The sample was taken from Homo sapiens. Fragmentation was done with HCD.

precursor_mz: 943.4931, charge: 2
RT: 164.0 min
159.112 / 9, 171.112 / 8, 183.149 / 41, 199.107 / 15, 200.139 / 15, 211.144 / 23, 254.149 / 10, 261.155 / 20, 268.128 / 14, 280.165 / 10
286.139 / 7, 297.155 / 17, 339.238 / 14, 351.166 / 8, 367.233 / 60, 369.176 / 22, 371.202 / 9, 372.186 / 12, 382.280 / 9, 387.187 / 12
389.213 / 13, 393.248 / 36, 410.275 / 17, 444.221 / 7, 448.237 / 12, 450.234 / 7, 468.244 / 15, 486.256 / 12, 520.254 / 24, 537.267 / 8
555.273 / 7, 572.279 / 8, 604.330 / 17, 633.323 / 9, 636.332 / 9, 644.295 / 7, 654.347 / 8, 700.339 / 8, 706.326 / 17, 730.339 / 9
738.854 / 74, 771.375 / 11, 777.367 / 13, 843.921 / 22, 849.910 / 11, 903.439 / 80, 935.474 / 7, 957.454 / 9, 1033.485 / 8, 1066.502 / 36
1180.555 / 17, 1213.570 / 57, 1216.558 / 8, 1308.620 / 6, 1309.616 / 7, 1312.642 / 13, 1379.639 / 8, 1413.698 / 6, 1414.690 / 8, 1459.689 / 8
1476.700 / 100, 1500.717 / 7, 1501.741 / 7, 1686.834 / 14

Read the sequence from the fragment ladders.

The neutral mass calculated from the precursor m/z 943.4931 and charge 2+ is 1884.972 Da.

In the y series, reading runs from the C-terminus and begins at water plus a proton (19.018):
y2 261.155: +242.137 = a gap that fits E + L/I, or K + N (order open)
y3 389.213: +128.058 = Q
y4 520.254: +131.041 = M
y5 706.326: +186.072 = W
y6 777.367: +71.041 = A
y8 1033.485: +256.118 = maybe Q + Q
y9 1180.555: +147.070 = F
y10 1308.620: +128.065 = Q
y11 1379.639: +71.019 = A
y12 1476.700: +97.061 = P
y14 1686.834: +210.134 = a gap that fits L/I + P (order open)
Last y -> MH+ (whole peptide): 199.14 = a gap that fits A + K (order open)

b series, reading in from the N-terminus, initial value a proton (1.007):
b2 200.139: +199.132 = a gap that fits A + K (order open)
b4 410.275: +210.136 = a gap that fits L/I + P (order open)

Result: {199.132}{210.136}PAQF{256.118}AWMQ{242.137}, incomplete where a mass is shown.

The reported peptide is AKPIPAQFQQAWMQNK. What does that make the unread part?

AK weighs 199.132, for the gap of 199.132.
PI weighs 210.137, for the gap of 210.136.
QQ weighs 256.117, for the gap of 256.118.
NK weighs 242.138, for the gap of 242.137.
Total: 1884.967 Da calculated, 1884.972 Da from the precursor.

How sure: 0.99
Marked peaks:
ion	m/z
y12	1476.700
y12++	738.854
b4-NH3	393.248
y4	520.254
y14++	843.921
y2	261.155
b4	410.275
y9	1180.555
internal PAQ	297.155
y5	706.326
b2	200.139
y14	1686.834
internal KPI	339.238
y6	777.367
y3	389.213
y3-NH3	372.186
b3-NH3	280.165
y3-H2O	371.202
a4	382.280
y12-NH3++	730.339
y8	1033.485
internal PAQFQQ	700.339
y11	1379.639
internal PAQFQ	572.279
y10 isotope	1309.616
internal PAQF	444.221
y10	1308.620